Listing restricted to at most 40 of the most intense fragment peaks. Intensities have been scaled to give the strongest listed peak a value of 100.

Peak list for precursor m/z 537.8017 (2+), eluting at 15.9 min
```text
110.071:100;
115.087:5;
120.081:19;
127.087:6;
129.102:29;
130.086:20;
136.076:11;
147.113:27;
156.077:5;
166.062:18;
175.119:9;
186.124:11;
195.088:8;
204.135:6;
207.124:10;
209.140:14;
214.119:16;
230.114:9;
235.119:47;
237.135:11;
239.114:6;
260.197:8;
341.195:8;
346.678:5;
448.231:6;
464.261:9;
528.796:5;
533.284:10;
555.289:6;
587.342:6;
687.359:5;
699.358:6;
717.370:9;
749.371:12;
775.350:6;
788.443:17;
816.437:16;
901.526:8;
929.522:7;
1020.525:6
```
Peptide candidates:
1. HTTYGVIGVK, about even
Neutral mass: 1073.589 Da
Interpreted peaks: imm H (110.07) | y1-H2O+ (129.10) | y1-NH3+ (130.09) | imm Y (136.08) | y1+ (147.11) | b2+ (239.11) | parent-H2O++ (528.80)

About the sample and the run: The peptides result from digestion with trypsin. Ion dissociation was performed by HCD.